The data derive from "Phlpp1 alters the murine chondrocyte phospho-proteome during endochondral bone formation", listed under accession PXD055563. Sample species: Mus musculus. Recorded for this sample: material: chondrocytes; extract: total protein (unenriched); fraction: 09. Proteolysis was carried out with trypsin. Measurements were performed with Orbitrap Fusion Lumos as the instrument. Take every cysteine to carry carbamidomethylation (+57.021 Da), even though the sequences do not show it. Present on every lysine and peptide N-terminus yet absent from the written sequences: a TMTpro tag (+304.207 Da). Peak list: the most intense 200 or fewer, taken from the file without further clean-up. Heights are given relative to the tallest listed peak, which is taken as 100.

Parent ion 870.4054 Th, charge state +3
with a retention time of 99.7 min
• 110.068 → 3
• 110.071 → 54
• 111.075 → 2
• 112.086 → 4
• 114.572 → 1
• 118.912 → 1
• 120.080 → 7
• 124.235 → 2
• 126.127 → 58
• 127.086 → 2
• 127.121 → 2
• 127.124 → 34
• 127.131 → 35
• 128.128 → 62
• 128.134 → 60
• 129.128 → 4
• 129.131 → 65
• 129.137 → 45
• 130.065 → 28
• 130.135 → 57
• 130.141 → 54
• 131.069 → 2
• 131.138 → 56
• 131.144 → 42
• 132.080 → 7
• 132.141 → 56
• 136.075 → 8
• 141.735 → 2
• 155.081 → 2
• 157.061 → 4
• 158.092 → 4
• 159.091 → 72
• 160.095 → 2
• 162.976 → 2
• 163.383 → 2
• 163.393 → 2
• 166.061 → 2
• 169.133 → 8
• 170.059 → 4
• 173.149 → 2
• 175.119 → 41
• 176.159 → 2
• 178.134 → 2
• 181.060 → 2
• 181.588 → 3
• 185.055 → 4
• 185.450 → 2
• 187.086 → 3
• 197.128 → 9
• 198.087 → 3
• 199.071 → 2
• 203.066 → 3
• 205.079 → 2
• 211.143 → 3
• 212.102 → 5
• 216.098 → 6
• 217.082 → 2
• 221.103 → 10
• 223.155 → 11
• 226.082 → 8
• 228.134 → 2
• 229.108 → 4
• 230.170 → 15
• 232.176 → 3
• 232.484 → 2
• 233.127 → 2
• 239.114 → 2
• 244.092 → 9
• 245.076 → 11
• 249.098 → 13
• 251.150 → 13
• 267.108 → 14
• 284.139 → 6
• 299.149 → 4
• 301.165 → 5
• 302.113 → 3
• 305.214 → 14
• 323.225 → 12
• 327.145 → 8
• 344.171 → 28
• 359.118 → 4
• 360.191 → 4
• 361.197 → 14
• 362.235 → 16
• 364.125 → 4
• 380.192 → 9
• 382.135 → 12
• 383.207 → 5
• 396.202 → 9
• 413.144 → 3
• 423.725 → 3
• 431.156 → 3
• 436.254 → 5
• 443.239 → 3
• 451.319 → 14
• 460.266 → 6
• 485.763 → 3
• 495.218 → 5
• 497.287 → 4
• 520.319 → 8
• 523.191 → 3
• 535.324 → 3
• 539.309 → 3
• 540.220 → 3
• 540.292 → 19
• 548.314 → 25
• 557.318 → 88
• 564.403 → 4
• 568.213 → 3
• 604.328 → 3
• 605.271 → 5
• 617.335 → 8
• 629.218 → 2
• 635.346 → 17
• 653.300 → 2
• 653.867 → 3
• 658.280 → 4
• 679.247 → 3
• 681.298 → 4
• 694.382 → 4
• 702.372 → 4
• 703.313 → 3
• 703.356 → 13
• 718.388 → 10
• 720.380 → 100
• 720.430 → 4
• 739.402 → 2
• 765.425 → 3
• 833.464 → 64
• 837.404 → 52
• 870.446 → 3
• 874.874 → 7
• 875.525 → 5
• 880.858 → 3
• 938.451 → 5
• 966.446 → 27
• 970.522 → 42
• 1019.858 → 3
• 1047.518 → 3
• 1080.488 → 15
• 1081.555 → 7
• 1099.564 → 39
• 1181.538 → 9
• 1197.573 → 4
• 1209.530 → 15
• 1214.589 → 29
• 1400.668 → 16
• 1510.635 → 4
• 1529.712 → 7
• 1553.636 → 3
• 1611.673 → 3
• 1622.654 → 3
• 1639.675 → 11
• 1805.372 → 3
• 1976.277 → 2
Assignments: 175.119 = y1 +R; 361.197 = y2 +W; 460.266 = y3 +V; 557.318 = y4 +P; 720.380 = y5 +Y; 833.464 = y6 +L; 970.522 = y7 +H; 485.763 = y7²⁺; 1099.564 = y8 +E; 1214.589 = y9 +D; 1400.668 = y10 +W; 1529.712 = y11 +E; 362.235 = b1 +G; 548.314 = b2 +W; 635.346 = b3 +S; 837.404 = b5 +SD; 966.446 = b6 +E; 1080.488 = b7 +N; 1209.530 = b8 +E; 1510.635 = b10 +WD; 1639.675 = b11 +E; 158.092 = y1-NH3; 344.171 = y2-NH3; 443.239 = y3-NH3; 539.309 = y4-H2O; 540.292 = y4-NH3; 703.356 = y5-NH3; 1081.555 = y8-H2O; 1197.573 = y9-NH3; 617.335 = b3-H2O; 1622.654 = b11-NH3; 520.319 = a2; 938.451 = a6; 1181.538 = a8; 1611.673 = a11; 169.133 = PV-CO internal; 185.055 = SD-H2O internal; 197.128 = PV internal; 203.066 = SD internal; 216.098 = EN-CO internal; 217.082 = DE-CO internal; 223.155 = HL-CO internal; 226.082 = EN-H2O internal; 239.114 = EH-CO internal; 244.092 = EN internal; 245.076 = DE internal; 249.098 = EH-H2O internal; 251.150 = HL internal; 267.108 = EH internal; 302.113 = WD internal; 359.118 = DEN internal; 360.191 = YPV internal; 364.125 = DEH-H2O internal; 380.192 = EHL internal; 382.135 = DEH internal; 383.207 = PVW internal; 413.144 = EWD-H2O internal; 431.156 = EWD internal; 495.218 = DEHL internal; 568.213 = WDEH internal; 110.071 = H immonium; 112.086 = R-NH3 immonium; 136.075 = Y immonium; 159.091 = W immonium; 305.214 = intact tag; 126.127 = reporter; 127.121 = reporter; 127.124 = reporter; 127.131 = reporter; 128.128 = reporter; 128.134 = reporter; 129.128 = reporter; 129.131 = reporter; 129.137 = reporter; 130.135 = reporter; 130.141 = reporter; 131.138 = reporter; 131.144 = reporter; 132.141 = reporter; 111.075 = H immonium M+1; 160.095 = W immonium M+1
Potential peptides:
#1 GWSSDENEWDEHLYPVWR, very strong
Mods: only the fixed ones
Error: +0.0 ppm
Cleavages seen: 16 of 17
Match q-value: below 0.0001
Measured neutral mass: 2608.194 Da
Stretches of unproven order: S4-D5